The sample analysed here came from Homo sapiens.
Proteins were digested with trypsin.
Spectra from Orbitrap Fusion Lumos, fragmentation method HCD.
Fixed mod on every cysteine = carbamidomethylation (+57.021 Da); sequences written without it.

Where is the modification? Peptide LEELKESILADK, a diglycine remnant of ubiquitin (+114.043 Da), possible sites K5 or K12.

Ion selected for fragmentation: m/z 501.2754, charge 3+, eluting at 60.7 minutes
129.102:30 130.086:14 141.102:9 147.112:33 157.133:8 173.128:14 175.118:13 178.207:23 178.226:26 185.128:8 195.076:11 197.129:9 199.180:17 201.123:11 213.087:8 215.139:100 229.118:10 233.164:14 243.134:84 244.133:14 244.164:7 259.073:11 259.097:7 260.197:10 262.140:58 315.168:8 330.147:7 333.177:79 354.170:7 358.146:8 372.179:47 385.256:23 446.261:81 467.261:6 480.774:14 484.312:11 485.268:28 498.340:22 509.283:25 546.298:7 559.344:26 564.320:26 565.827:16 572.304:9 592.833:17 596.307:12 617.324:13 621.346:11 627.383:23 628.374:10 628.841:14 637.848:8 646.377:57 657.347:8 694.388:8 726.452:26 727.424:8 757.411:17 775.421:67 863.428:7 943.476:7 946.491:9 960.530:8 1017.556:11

K5, not K12, is consistent with y3 at 333.177, y4 at 446.261 and y7 at 775.421. The location is K5: LEELK(gg)ESILADK.

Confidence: 99%
Peaks accounted for: {"y1-H2O": 129.102, "y1-NH3": 130.086, "y1": 147.112, "internal LA-CO": 157.133, "internal SI-CO": 173.128, "internal LA": 185.128, "internal SI": 201.123, "a2": 215.139, "b2": 243.134, "y2-H2O": 244.133, "y2": 262.140, "y3-H2O": 315.168, "y3": 333.177, "b3-H2O": 354.170, "b3": 372.179, "y4": 446.261, "b4": 485.268, "y8++": 509.283, "y5": 559.344, "y9++": 565.827, "internal LK(gg)ES": 572.304, "y10-H2O++": 621.346, "y6-H2O": 628.374, "y6": 646.377, "y7-H2O": 757.411, "y7": 775.421, "b7": 943.476, "y8": 1017.556}